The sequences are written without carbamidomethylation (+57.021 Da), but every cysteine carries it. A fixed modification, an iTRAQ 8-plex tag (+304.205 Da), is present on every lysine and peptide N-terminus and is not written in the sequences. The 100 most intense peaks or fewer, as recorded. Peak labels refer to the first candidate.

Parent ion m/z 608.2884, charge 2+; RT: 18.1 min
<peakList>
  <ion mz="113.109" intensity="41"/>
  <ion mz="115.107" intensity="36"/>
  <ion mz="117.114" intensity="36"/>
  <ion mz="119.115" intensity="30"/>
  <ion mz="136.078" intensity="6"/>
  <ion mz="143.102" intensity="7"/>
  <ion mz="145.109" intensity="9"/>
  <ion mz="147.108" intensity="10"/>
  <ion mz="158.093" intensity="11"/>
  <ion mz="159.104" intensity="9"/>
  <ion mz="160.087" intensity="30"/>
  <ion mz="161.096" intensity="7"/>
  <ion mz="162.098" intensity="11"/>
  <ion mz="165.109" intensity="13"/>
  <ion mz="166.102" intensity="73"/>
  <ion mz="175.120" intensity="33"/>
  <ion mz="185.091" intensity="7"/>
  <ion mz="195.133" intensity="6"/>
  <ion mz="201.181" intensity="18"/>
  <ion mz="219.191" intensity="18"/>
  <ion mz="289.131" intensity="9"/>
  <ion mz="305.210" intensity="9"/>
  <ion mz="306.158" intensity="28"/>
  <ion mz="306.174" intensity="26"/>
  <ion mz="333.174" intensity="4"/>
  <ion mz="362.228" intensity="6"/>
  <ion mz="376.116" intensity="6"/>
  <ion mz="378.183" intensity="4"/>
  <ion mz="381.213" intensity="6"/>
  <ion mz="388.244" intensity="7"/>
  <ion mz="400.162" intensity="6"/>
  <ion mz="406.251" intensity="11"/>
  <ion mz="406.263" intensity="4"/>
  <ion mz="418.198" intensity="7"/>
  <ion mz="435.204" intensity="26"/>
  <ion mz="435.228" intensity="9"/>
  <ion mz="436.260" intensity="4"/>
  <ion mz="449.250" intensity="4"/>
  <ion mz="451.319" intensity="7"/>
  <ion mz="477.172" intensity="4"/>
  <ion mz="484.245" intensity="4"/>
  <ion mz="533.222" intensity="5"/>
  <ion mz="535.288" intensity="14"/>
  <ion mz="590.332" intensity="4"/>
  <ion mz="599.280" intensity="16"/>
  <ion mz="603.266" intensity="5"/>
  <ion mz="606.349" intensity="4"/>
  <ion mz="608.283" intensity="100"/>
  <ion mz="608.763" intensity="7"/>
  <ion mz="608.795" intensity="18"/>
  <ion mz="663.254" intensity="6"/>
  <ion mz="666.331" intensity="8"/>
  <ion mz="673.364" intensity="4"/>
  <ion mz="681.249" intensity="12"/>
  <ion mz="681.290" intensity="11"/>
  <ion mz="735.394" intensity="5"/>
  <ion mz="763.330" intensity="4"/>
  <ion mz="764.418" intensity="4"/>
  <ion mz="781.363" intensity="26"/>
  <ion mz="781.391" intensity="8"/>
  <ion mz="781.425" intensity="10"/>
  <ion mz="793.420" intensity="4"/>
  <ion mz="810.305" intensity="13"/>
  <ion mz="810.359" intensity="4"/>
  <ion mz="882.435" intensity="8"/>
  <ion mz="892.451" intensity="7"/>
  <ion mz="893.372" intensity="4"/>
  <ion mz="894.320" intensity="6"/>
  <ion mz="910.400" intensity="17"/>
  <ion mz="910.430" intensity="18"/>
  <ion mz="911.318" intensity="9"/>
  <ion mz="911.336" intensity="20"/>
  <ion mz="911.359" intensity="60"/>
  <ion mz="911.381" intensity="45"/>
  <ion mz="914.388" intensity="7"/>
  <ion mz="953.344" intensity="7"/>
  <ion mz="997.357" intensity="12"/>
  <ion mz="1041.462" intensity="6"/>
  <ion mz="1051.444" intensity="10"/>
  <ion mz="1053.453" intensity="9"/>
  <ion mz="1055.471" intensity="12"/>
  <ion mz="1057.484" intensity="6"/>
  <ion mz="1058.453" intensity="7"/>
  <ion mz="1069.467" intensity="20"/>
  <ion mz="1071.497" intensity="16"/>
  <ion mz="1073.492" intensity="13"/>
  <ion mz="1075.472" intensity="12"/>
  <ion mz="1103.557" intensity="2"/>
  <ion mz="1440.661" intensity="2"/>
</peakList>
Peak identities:
* 608.28 = p++
* 113.11 = reporter
* 115.11 = reporter
* 117.11 = reporter
* 175.12 = y(1)+
* 119.12 = reporter
* 306.16 = y(2)+
* 435.20 = y(3)+
* 781.36 = b(4)+
* 910.40 = b(5)+
* 599.28 = p-H2O++
* 810.31 = y(6)+
* 158.09 = y(1)-NH3+
* 305.21 = tag ion
* 289.13 = y(2)-NH3+
* 666.33 = b(3)+
* 1041.46 = b(6)+
* 376.12 = EMD internal
* 663.25 = y(5)-H2O+
* 406.26 = b(1)+
Hits:
- TEMDEMR (confidence 99%)
Elemental formula: C41[13C]7H82N13[15N]O18S2; Precursor error: +3.6 ppm; From protein: SOGA coiled-coil domain-containing protein (MTCL3, A0ABI7XHH6); Location: 373-379; Order not fixed by the main ion series: E2-M3

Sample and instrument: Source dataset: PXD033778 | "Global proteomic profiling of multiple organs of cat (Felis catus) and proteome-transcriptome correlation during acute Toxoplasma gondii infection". Origin (species): Felis catus. Recorded for this sample: time: 7 days post-infection. Proteins were subjected to digestion with trypsin. The spectra were recorded on TripleTOF 5600.